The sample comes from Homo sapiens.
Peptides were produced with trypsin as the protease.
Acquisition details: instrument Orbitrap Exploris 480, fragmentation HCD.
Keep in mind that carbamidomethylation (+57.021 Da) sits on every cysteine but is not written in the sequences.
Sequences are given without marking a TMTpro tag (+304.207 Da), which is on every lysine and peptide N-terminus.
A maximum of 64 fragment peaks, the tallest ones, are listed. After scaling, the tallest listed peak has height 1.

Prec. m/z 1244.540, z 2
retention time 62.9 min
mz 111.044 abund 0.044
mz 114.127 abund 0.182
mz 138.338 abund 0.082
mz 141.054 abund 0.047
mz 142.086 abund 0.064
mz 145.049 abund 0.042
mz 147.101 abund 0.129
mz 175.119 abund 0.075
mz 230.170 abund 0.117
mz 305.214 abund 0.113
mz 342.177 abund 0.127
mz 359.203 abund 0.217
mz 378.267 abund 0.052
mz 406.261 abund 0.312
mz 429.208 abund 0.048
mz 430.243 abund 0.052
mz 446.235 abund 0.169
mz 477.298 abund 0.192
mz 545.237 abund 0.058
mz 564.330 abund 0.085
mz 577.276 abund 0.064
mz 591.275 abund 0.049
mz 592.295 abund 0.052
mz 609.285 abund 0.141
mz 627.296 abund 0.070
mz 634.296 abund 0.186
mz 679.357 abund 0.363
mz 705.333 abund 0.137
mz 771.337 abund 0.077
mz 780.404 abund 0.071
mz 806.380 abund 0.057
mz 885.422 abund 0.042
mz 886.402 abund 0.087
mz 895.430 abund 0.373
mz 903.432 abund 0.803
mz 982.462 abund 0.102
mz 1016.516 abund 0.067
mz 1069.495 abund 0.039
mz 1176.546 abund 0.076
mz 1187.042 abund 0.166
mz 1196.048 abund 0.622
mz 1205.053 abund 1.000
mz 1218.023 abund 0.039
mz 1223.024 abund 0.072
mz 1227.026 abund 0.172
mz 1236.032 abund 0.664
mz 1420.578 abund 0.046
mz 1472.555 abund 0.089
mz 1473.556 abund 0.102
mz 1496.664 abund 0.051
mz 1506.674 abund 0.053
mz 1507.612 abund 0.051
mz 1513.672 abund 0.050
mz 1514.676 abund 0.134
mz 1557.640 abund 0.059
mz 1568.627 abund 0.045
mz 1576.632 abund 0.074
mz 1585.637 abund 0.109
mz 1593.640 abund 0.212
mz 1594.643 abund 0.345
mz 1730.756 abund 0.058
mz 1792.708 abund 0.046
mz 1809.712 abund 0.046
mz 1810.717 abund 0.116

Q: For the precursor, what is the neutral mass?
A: Subtract 1.00728 from the m/z and multiply the result by 2: 2487.065 Da.

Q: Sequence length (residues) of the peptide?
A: A total of 20 residues.

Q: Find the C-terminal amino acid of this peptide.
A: R, that is, arginine.

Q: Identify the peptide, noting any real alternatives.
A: TASDTDSSY[Phospho]CIPTAGMSPSR (confidence 0.99)

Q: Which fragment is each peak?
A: y1 at 175.119; whole tag at 305.214; y3-NH3 at 342.177; y3 at 359.203; a1 at 378.267; b1 at 406.261; y4-NH3 at 429.208; y4 at 446.235; b2 at 477.298; internal PTAGMS at 545.237; b3 at 564.330; y5 at 577.276; y6 at 634.296; b4 at 679.357; y7 at 705.333; b5 at 780.404; y8 at 806.380; y9-H2O at 885.422; y9-NH3 at 886.402; b6 at 895.430; y9 at 903.432; b7 at 982.462; y10 at 1016.516; b8 at 1069.495; y11 at 1176.546; precursor-NH3²⁺ at 1236.032; b10 at 1472.555; b10+i at 1473.556; a11 at 1557.640; b11 at 1585.637; y14 at 1593.640; y14+i at 1594.643; y16 at 1809.712

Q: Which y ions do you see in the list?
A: y1, y3, y4, y5, y6, y7, y8, y9, y10, y11, y14 and y16.

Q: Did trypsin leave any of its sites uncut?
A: Zero.

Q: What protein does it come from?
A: GRB2-associated-binding protein 1 (GAB1, Q13480), residues 365 to 384.

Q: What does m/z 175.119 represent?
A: It is y1 at m/z 175.119: the last residue (R), charge 1+.